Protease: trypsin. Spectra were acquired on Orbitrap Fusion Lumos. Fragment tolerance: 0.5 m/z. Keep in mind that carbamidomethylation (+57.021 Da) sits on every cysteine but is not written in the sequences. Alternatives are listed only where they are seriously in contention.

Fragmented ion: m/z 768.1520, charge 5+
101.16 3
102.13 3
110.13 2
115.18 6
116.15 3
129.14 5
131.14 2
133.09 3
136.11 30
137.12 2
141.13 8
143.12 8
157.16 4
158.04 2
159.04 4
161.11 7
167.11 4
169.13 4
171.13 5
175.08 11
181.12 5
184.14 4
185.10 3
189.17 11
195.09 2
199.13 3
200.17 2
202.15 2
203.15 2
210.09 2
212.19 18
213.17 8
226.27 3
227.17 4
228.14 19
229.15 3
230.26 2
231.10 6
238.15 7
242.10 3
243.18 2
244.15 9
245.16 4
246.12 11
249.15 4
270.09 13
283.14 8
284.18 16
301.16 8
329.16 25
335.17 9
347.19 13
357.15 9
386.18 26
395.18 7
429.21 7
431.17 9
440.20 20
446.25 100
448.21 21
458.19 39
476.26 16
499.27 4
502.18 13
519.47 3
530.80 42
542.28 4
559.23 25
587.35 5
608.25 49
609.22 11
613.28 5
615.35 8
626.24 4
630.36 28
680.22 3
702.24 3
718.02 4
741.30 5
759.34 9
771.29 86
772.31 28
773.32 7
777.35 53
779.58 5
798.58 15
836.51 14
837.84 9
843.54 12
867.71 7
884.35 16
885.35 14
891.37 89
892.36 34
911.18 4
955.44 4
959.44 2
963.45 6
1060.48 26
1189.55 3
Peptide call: AAQDIKDEEPGDLGRPKPECEGYDPNALYCICR
ID confidence: confident
Elemental formula: C161H250N46O57S3
Theoretical neutral mass: 3835.7240 Da
Matched intensity: 34%
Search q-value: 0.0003
Neutral mass: 3835.724 Da
Assignments:
| m/z | ion |
|---|---|
| 136.11 | immonium Y |
| 143.12 | b2 |
| 175.08 | y1 |
| 335.17 | y2 |
| 386.18 | b4 |
| 431.17 | y3-NH3 |
| 448.21 | y3 |
| 499.27 | b5 |
| 608.25 | y4 |
| 609.22 | y4 isotope |
| 771.29 | y5 |
| 772.31 | y5 isotope |
| 798.58 | b15 2+ or b22 3+ |
| 837.84 | b16-H2O 2+ |
| 884.35 | y6 |
| 891.37 | b24 3+ |
| 911.18 | b17 2+ |
| 955.44 | y7 |